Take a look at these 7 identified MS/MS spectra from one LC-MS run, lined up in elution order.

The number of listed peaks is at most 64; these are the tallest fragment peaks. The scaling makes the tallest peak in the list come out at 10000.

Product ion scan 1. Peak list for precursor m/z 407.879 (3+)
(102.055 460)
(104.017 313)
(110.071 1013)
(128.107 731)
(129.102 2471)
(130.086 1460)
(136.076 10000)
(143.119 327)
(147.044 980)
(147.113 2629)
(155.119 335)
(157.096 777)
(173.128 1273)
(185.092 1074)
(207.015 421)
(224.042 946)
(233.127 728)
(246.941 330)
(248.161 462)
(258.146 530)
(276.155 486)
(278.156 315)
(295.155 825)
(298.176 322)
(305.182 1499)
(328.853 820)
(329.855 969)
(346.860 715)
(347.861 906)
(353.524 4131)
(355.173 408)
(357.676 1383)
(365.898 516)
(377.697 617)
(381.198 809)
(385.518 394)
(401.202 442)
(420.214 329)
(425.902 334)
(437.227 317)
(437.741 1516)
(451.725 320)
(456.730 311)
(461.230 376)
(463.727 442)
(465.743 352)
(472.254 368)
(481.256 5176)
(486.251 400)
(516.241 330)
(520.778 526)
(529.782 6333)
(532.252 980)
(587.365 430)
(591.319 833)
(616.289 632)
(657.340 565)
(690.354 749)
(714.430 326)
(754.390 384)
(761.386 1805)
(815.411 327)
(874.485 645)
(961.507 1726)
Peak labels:
- 147.113: y1 +K
- 248.161: y2 +T
- 305.182: y3 +G
- 420.214: y4 +N[+0.9840]
- 690.354: y6 +NR
- 761.386: y7 +A
- 381.198: y7^2+
- 874.485: y8 +L
- 437.741: y8^2+
- 961.507: y9 +S
- 481.256: y9^2+
- 529.782: y10^2+ +P
- 353.524: y10^3+
- 129.102: y1-H2O
- 130.086: y1-NH3
- 472.254: y9-H2O^2+
- 520.778: y10-H2O^2+
- 233.127: a2
- 157.096: int PS-CO
- 185.092: int PS
- 298.176: int PSL
- 136.076: immonium Y
Matches:
#1 YPSLANRN[+0.9840]GTK (probable, 95%)
Calculated mass: 1220.6150 Da | Bonds covered: 9 of 10 | Protein match: Dynamin-1-like protein (DNM1L, O00429) | Neutral mass: 1220.615 Da

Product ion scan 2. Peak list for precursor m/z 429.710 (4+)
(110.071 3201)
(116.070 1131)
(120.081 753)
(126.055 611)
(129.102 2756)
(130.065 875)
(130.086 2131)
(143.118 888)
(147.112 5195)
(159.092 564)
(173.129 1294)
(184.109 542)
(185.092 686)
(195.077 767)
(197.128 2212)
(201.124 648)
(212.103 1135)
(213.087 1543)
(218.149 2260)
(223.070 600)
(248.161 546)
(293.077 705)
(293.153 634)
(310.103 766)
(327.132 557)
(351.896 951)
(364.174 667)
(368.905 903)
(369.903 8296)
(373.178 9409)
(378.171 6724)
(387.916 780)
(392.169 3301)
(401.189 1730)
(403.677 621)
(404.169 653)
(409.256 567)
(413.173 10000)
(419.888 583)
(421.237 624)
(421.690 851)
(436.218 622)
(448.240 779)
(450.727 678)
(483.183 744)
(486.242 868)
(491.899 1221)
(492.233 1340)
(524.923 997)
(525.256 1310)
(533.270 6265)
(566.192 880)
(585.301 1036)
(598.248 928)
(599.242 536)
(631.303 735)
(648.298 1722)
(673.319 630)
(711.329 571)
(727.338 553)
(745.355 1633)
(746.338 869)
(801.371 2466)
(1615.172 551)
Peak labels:
- 147.112: y1 +K
- 248.161: y2 +T
- 448.240: y4 +EA
- 585.301: y5 +H
- 293.153: y5^2+
- 801.371: y7 +SE
- 401.189: y7^2+
- 450.727: y8^2+ +V
- 486.242: y9^2+ +A
- 491.899: y12^3+ +RWC[+57.0215]
- 524.923: y13^3+ +V
- 745.355: b5
- 373.178: b5^2+
- 129.102: y1-H2O
- 130.086: y1-NH3
- 727.338: b5-H2O
- 364.174: b5-H2O^2+
- 116.070: a1
- 483.183: int SEHE
- 110.071: immonium H
- 159.092: immonium W
- 492.233: y12^3+ 13C
- 525.256: y13^3+ 13C
Matches:
#1 [+42.0106]-TVRWC[+57.0215]AVSEHEATK (secure, 99%)
Calculated mass: 1714.8097 Da | Bonds covered: 9 of 13 | Protein match: Serotransferrin (TF, P02787) | Neutral mass: 1714.811 Da

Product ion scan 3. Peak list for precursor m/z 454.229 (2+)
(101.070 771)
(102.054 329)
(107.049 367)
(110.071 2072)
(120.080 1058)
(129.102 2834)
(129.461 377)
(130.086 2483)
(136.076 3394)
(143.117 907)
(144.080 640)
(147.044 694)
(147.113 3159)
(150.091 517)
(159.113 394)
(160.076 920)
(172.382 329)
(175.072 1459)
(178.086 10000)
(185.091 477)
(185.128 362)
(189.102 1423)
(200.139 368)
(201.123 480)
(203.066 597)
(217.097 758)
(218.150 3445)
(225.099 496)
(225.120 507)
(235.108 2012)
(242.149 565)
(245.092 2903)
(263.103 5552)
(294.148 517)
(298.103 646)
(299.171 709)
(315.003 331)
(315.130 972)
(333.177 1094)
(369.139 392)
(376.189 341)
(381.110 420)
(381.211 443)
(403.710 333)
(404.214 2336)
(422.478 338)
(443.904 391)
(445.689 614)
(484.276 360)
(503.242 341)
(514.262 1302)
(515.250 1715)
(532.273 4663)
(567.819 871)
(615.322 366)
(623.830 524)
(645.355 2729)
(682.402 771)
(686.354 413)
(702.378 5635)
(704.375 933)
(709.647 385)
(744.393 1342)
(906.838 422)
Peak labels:
- 147.113: y1 +K
- 218.150: y2 +A
- 333.177: y3 +D
- 404.214: y4 +A
- 532.273: y5 +Q
- 645.355: y6 +I
- 702.378: y7 +G
- 263.103: b2 +[+42.0106]-YG
- 376.189: b3 +I
- 129.102: y1-H2O
- 130.086: y1-NH3
- 200.139: y2-H2O
- 201.123: y2-NH3
- 514.262: y5-H2O
- 515.250: y5-NH3
- 245.092: b2-H2O
- 178.086: a1
- 235.108: a2
- 242.149: int IQ
- 299.171: int GIQ
- 315.130: int QAD
- 101.070: immonium Q
- 136.076: immonium Y
Matches:
#1 [+42.0106]-YGIQADAK (secure, 99%)
Calculated mass: 906.4447 Da | Bonds covered: 7 of 7 | Protein match: Fermitin family homolog 2 (FERMT2, Q96AC1) | Neutral mass: 906.443 Da

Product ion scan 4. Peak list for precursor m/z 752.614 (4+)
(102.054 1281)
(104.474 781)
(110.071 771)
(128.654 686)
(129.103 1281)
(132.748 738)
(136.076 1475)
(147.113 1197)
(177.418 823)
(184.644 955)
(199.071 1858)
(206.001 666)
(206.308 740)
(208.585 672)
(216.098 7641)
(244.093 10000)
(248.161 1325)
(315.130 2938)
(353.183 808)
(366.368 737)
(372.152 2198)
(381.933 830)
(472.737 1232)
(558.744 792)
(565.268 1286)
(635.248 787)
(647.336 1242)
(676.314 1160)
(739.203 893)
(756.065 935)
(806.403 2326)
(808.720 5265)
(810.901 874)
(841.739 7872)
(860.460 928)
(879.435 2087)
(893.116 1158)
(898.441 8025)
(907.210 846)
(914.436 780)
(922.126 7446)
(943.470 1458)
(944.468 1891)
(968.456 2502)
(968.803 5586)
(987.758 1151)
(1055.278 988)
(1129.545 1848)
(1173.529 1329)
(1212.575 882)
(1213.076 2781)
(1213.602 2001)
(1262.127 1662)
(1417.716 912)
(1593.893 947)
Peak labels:
- 147.113: y1 +K
- 248.161: y2 +T
- 806.403: y7
- 943.470: y8 +H
- 1129.545: y9 +W
- 565.268: y9^2+
- 810.901: y13^2+
- 1212.575: y20^2+
- 808.720: y20^3+
- 1262.127: y21^2+ +V
- 841.739: y21^3+
- 879.435: y22^3+ +I
- 898.441: y23^3+ +G
- 922.126: y24^3+ +A
- 244.093: b2 +NE
- 315.130: b3 +A
- 372.152: b4 +G
- 129.103: y1-H2O
- 216.098: a2
- 102.054: immonium E
- 110.071: immonium H
- 136.076: immonium Y
Matches:
#1 NEAGIVSC[+57.0215]TARLDVYTQWHQQSQSTK (probable, 90%)
Calculated mass: 3006.4254 Da | Bonds covered: 11 of 25 | Protein match: Palladin (PALLD, Q8WX93) | Neutral mass: 3006.427 Da

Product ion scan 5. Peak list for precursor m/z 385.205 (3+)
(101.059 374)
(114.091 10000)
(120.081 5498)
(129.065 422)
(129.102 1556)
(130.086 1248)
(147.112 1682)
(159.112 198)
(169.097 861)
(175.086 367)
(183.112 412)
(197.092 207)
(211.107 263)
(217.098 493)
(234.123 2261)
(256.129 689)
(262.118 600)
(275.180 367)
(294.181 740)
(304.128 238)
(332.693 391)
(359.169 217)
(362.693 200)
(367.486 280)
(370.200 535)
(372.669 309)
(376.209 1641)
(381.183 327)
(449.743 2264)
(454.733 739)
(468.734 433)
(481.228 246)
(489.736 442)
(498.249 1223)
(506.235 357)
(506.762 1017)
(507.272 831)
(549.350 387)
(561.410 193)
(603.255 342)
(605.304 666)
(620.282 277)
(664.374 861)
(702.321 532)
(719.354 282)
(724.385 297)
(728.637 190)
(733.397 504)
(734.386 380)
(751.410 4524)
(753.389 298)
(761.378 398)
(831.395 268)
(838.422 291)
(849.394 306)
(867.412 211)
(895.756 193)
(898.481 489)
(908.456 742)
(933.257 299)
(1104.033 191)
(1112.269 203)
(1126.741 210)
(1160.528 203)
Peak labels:
- 147.112: y1 +K
- 294.181: y2 +F
- 549.350: y4 +RV
- 275.180: y4^2+
- 664.374: y5 +D
- 332.693: y5^2+
- 751.410: y6 +S
- 376.209: y6^2+
- 898.481: y7 +F
- 449.743: y7^2+
- 506.762: y8^2+ +N
- 256.129: b2 +[+42.0106]-VN
- 381.183: b6^2+
- 129.102: y1-H2O
- 130.086: y1-NH3
- 733.397: y6-H2O
- 734.386: y6-NH3
- 498.249: y8-NH3^2+
- 372.669: b6-NH3^2+
- 114.091: a1
- 234.123: int NF-CO
- 262.118: int NF
- 359.169: int SDR
- 506.235: int FSDR
- 120.081: immonium F
Matches:
#1 [+42.0106]-VNFSDRVFK (secure, 99%)
Calculated mass: 1152.5928 Da | Bonds covered: 8 of 8 | Protein match: Fermitin family homolog 2 (FERMT2, Q96AC1) | Neutral mass: 1152.593 Da

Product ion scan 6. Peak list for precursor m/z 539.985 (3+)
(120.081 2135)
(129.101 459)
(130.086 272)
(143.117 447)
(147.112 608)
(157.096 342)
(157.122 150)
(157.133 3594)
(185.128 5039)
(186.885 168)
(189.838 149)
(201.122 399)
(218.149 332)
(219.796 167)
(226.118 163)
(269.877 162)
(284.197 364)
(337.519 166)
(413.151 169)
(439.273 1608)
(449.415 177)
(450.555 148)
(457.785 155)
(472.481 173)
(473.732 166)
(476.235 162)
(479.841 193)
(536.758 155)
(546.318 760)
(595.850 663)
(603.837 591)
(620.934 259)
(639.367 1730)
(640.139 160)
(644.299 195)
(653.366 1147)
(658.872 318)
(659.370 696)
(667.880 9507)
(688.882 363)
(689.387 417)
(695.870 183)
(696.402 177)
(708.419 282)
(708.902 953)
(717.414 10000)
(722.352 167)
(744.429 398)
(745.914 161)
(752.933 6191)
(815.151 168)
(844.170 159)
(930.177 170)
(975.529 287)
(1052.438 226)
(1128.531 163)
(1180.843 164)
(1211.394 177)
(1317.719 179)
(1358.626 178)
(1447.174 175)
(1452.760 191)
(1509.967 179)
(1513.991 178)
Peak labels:
- 147.112: y1 +K
- 439.273: y7^2+
- 546.318: y9^2+ +VD
- 595.850: y10^2+ +V
- 639.367: y11^2+ +S
- 667.880: y12^2+ +G
- 717.414: y13^2+ +V
- 752.933: y14^2+ +A
- 185.128: b2 +LA
- 284.197: b3 +V
- 129.101: y1-H2O
- 130.086: y1-NH3
- 975.529: y8-NH3
- 1317.719: y12-NH3
- 658.872: y12-H2O^2+
- 659.370: y12-NH3^2+
- 708.902: y13-NH3^2+
- 157.133: a2
- 157.096: int VG
- 120.081: immonium F
Matches:
#1 LAVGSVVDSAFRRLK (secure, 99%)
Calculated mass: 1616.9362 Da | Bonds covered: 8 of 14 | Protein match: Podocan (PODN, Q7Z5L7) | Neutral mass: 1616.933 Da

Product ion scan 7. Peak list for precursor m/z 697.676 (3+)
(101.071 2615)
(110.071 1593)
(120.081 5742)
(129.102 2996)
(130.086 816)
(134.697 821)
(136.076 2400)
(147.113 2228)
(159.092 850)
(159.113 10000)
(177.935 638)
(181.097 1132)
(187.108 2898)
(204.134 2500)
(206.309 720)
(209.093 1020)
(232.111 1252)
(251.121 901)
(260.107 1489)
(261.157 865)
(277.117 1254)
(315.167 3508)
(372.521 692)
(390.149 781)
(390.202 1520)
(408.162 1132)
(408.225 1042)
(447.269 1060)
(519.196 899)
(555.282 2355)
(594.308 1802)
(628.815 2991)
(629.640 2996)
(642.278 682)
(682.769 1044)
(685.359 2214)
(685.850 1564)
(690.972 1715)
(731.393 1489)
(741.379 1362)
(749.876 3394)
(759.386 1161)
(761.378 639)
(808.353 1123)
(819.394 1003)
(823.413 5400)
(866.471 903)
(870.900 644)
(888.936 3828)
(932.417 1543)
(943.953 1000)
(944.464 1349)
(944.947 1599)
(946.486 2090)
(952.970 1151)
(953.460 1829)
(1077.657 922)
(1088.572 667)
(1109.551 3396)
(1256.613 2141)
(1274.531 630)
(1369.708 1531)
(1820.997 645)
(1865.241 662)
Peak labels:
- 147.113: y1 +K
- 447.269: y4 +SGR
- 731.393: y6 +HF
- 946.486: y8 +SQ
- 1109.551: y9 +Y
- 555.282: y9^2+
- 1256.613: y10 +F
- 628.815: y10^2+
- 1369.708: y11 +L
- 685.359: y11^2+
- 749.876: y12^2+ +E
- 823.413: y13^2+ +F
- 888.936: y14^2+ +M
- 952.970: y15^2+ +Q
- 187.108: b2 +SV
- 315.167: b3 +Q
- 129.102: y1-H2O
- 130.086: y1-NH3
- 943.953: y15-H2O^2+
- 944.464: y15-NH3^2+
- 159.113: a2
- 232.111: int QM-CO
- 260.107: int QM
- 277.117: int FE
- 390.149: int MFE-H2O
- 390.202: int FEL
- 408.162: int MFE
- 101.071: immonium Q
- 110.071: immonium H
- 120.081: immonium F
- 136.076: immonium Y
Matches:
#1 SVQMFELFYSQHFSGRK (secure, 99%)
Calculated mass: 2090.0044 Da | Bonds covered: 11 of 16 | Protein match: Cullin-2 (CUL2, Q13617) | Neutral mass: 2090.006 Da

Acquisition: This one is from Homo sapiens. Enzyme used for proteolysis: trypsin. Fragment ions were generated by HCD.